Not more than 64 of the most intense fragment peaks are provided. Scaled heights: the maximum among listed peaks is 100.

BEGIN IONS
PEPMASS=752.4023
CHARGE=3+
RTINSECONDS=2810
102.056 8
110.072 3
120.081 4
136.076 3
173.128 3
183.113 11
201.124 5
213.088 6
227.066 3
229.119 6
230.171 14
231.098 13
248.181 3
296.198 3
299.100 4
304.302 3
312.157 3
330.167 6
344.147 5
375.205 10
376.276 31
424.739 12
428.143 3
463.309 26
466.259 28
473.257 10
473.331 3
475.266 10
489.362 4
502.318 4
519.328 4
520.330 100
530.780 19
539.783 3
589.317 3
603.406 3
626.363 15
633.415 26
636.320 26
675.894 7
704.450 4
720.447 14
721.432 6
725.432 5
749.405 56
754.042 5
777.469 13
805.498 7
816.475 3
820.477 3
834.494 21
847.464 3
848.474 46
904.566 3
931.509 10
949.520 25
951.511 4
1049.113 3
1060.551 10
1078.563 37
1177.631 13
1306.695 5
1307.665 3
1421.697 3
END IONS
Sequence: [TMT6plex]-GADYLVTEVENGGSLGSK[TMT6plex] as its M+1 isotope (prob. 80%)
Ion assignments: [(102.056, "immonium E"), (136.076, "immonium Y"), (173.128, "internal VT-CO"), (183.113, "internal VT-H2O"), (201.124, "internal VT"), (213.088, "internal TE-H2O"), (229.119, "internal EV"), (230.171, "intact tag"), (231.098, "internal TE"), (312.157, "internal VTE-H2O"), (330.167, "internal VTE"), (376.276, "y1"), (463.309, "y2"), (466.259, "y8-NH3 2+"), (473.257, "b3"), (502.318, "y3-H2O"), (520.330, "y3"), (530.780, "y9-NH3 2+"), (633.415, "y4"), (636.320, "b4"), (720.447, "y5"), (749.405, "b5"), (777.469, "y6"), (816.475, "y7-H2O"), (820.477, "a6"), (834.494, "y7"), (848.474, "b6"), (931.509, "b7-H2O"), (949.520, "b7"), (1060.551, "b8-H2O"), (1078.563, "b8"), (1177.631, "b9")]

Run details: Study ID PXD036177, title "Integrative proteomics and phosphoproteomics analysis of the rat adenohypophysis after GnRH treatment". The sample analysed here came from Rattus norvegicus. Conditions of this sample: material: adenohypophysis; multiplexed conditions: negative control and GnRH (gonadorelin) treated. Cleaved with trypsin. Instrument: Q Exactive HF (fragmentation by HCD).